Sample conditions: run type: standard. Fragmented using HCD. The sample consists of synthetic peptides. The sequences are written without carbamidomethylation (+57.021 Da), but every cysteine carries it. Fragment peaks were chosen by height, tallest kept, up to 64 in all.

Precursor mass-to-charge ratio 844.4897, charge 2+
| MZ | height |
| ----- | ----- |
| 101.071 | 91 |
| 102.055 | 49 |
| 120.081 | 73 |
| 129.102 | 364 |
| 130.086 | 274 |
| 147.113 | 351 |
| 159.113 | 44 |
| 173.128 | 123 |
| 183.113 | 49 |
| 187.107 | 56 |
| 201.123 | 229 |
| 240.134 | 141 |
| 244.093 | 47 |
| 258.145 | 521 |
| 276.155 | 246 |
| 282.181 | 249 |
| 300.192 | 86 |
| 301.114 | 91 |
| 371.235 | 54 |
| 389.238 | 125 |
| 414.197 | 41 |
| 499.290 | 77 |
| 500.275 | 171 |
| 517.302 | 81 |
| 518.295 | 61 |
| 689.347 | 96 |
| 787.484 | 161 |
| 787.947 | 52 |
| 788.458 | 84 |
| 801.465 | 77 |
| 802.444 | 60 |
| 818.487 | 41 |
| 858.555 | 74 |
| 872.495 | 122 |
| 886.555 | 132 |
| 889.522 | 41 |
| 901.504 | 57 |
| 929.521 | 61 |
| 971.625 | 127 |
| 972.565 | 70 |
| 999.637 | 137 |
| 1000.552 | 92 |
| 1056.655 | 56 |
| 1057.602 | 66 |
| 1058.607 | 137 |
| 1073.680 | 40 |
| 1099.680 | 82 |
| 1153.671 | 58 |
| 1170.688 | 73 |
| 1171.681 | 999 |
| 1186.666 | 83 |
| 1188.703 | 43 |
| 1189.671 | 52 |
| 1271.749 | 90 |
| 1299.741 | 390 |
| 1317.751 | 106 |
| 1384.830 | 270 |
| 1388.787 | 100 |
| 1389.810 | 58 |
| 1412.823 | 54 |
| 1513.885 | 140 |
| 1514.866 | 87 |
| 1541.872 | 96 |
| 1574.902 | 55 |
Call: ISVAFLRVIGDQLEK
Assignment confidence: 0.99
Alternatives: none found
PTMs: none; Theoretical neutral mass: 1686.9669 Da; Precursor error: -1.2 ppm; Order taken from the database: none
Peak labels: imm Q at 101.07, imm E at 102.06, imm F at 120.08, y1-H2O at 129.10, y1-NH3 at 130.09, y1 at 147.11, SV-CO internal at 159.11, a2 at 173.13, b2-H2O at 183.11, SV internal at 187.11, b2 at 201.12, DQ internal at 244.09, y2-H2O at 258.15, y2 at 276.16, b3-H2O at 282.18, b3 at 300.19, GDQ internal at 301.11, b4 at 371.24, y3 at 389.24, IGDQ internal at 414.20, y4-H2O at 499.29, y4-NH3 at 500.28, y4 at 517.30, b5 at 518.30, y6 at 689.35, b7 at 787.48, y14^2 at 787.95, a8 at 858.56, b8 at 886.56, y8 at 901.50, b9 at 999.64, b10 at 1056.66, y9 at 1057.60, b11-H2O at 1153.67, y10 at 1170.69, b11 at 1171.68, a12 at 1271.75, b12 at 1299.74, y11 at 1317.75, a13 at 1384.83, y12 at 1388.79, b13 at 1412.82, b14 at 1541.87, y14 at 1574.90